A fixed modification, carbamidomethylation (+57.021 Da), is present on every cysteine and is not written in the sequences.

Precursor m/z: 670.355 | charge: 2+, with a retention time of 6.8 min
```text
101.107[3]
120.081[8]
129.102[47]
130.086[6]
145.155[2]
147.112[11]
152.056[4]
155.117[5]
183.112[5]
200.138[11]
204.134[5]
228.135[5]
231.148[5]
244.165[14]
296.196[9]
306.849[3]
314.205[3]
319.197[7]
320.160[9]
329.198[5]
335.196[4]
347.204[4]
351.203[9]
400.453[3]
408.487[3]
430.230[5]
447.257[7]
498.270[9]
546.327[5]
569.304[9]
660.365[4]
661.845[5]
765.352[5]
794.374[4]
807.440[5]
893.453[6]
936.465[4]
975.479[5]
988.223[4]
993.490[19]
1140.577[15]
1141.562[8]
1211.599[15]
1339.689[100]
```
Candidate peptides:
1. KAFGEFNVQTAK, 99%
Formula: C61H94N16O18
Backbone bonds with an ion: 10 of 11
Stretches of unproven order: T10-A11
Annotated peaks:
147.112: y(1)+
319.197: y(3)+
447.257: y(4)+
546.327: y(5)+
660.365: y(6)+
807.440: y(7)+
936.465: y(8)+
993.490: y(9)+
1140.577: y(10)+
1211.599: y(11)+
200.138: b(2)+
347.204: b(3)+
794.374: b(7)+
893.453: b(8)+
129.102: y(1)-H2O+
130.086: y(1)-NH3+
430.230: y(4)-NH3+
975.479: y(9)-H2O+
183.112: b(2)-NH3+
329.198: b(3)-H2O+
101.107: a(1)+
661.845: parent-NH3++
1339.689: parent+
120.081: immonium F

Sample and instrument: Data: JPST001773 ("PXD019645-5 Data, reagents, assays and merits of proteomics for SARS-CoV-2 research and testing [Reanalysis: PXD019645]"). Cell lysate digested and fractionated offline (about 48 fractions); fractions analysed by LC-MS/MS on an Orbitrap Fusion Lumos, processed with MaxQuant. The digest was prepared with trypsin. The mass spectrometer was Orbitrap Fusion Lumos.